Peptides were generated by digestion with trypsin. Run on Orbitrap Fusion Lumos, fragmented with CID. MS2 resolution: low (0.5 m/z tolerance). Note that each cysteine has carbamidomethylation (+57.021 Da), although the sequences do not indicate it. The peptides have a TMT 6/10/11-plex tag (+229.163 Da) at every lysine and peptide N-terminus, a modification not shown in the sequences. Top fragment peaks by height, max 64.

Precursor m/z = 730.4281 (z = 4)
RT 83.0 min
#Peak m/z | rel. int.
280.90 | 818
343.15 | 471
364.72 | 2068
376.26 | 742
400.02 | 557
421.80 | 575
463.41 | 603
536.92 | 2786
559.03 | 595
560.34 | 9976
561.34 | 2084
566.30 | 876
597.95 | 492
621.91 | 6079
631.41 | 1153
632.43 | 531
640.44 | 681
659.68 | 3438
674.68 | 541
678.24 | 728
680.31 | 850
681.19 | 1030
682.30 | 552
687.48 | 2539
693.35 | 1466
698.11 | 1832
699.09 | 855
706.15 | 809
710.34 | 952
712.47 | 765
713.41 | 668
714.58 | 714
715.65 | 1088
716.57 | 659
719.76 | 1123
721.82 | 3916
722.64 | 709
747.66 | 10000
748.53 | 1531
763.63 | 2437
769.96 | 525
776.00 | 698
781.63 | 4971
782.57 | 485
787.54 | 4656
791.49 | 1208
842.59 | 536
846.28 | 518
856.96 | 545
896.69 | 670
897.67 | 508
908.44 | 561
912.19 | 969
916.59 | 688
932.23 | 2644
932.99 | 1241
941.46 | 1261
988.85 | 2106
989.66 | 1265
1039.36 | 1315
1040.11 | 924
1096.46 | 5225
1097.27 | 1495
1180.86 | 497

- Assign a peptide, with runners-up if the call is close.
  LPTSSKPPGAVPSNALTNPAPSK [secure, 99%]

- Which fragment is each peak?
    280.90 y3++
  343.15 b1
  364.72 y5++
  376.26 y1
  421.80 y6++
  463.41 y2
  536.92 b6++
  560.34 y3
  561.34 y3 M+1
  631.41 y4
  632.43 y4 M+1
  687.48 a5
  698.11 b10++
  710.34 y5-H2O
  715.65 b5
  716.57 b5 M+1
  747.66 b11++
  842.59 y6
  896.69 b14++
  932.23 b15++
  988.85 b16++
  1039.36 b17++
  1096.46 b18++

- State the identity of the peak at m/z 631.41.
  It is y4 at m/z 631.41: the last 4 residues (APSK), charge 1+.

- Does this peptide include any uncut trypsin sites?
  The peptide contains none.

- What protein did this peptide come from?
  Mitochondrial antiviral-signaling protein (MAVS, Q7Z434), residues 326 to 348.